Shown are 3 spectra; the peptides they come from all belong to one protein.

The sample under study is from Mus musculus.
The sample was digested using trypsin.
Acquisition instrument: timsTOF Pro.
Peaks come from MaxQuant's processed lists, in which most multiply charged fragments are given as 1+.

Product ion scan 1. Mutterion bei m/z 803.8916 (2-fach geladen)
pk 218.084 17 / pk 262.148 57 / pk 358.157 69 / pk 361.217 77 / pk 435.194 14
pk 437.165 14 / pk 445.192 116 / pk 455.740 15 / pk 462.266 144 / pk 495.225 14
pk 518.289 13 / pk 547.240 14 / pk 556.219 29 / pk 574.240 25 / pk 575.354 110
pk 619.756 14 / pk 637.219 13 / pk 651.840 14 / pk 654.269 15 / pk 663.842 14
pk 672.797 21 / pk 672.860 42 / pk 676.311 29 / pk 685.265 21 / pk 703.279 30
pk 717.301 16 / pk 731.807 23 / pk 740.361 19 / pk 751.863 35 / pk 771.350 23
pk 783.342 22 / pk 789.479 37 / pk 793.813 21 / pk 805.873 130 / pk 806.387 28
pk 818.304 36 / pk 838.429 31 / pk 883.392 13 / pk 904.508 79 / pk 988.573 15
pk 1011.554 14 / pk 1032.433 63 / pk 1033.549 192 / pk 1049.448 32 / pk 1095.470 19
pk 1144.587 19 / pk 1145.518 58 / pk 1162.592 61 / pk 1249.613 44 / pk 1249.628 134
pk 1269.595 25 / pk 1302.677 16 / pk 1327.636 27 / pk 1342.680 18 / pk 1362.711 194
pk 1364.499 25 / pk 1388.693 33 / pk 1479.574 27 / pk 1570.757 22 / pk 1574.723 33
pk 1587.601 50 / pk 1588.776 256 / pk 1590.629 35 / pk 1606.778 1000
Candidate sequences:
- DELSEEDK(hib)LTVSR: fairly high
Fragment assignments: y2 at 262.148 | y3 at 361.217 | y4 at 462.266 | y5 at 575.354 | y6 at 789.479 | y7 at 904.508 | y8 at 1033.549 | y9 at 1162.592 | y10 at 1249.628 | y11 at 1362.711 | b3 at 358.157 | b4 at 445.192 | b5 at 574.240 | b6 at 703.279 | b7 at 818.304 | b8 at 1032.433 | b9 at 1145.518 | y9-H2O at 1144.587 | y11-H2O++ at 672.860 | b5-H2O at 556.219 | b6-H2O at 685.265 | b11-H2O at 1327.636 | parent at 1606.778

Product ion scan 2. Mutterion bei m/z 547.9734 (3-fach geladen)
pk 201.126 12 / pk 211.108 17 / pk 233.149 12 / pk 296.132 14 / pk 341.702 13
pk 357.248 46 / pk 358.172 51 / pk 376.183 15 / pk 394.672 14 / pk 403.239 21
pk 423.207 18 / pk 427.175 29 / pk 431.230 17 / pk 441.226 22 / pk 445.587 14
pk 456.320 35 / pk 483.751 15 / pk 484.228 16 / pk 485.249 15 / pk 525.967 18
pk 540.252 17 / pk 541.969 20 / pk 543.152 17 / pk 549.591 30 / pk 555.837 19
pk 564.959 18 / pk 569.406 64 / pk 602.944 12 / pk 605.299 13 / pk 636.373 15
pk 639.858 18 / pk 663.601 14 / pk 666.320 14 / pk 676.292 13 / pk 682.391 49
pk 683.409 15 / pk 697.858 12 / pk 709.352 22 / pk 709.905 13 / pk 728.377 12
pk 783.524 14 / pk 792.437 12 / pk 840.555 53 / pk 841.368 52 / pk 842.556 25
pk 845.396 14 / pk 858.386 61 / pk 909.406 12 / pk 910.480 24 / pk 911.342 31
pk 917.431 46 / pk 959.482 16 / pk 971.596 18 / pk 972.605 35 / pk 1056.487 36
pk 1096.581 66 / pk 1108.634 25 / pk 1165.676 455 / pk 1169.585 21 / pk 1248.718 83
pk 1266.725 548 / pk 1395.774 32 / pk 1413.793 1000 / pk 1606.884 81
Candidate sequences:
- EVFTGHMGK(hib)LVPLK: fairly high
Fragment assignments: y3 at 357.248 | y4 at 456.320 | y5 at 569.406 | y6 at 783.524 | y7 at 840.555 | y8 at 971.596 | y9 at 1108.634 | y10 at 1165.676 | y11 at 1266.725 | y12 at 1413.793 | b3 at 376.183 | y11-H2O at 1248.718 | y12-H2O at 1395.774 | b2-H2O at 211.108 | b3-H2O at 358.172 | b8-H2O at 841.368 | b9-NH3 at 1056.487 | b10-NH3 at 1169.585 | a2 at 201.126 | parent-H2O+++ at 541.969 | internal-TGHM at 427.175

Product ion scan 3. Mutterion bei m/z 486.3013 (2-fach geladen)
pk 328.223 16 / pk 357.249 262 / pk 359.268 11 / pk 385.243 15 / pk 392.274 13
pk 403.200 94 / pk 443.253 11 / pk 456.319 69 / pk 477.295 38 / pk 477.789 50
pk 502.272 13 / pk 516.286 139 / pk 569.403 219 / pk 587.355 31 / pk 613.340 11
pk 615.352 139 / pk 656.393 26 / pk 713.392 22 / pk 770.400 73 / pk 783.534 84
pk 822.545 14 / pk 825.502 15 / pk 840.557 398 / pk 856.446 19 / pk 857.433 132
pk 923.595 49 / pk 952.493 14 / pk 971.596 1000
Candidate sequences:
- MGK(hib)LVPLK: fairly high
Fragment assignments: y3 at 357.249 | y4 at 456.319 | y5 at 569.403 | y6 at 783.534 | y6++ at 392.274 | y7 at 840.557 | b3 at 403.200 | b4 at 516.286 | b5 at 615.352 | a5 at 587.355 | parent-H2O++ at 477.295 | parent-NH3++ at 477.789 | parent at 971.596 | internal-K(hib)L at 328.223 | internal-GK(hib)L at 385.243

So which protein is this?
ATP synthase F(1) complex catalytic subunit beta, mitochondrial (Atp5f1b, P56480).

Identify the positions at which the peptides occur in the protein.
DELSEEDKLTVSR (444-456), EVFTGHMGKLVPLK (472-485), MGKLVPLK (478-485).

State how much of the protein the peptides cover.
Of 529 residues, they cover 27 (5%).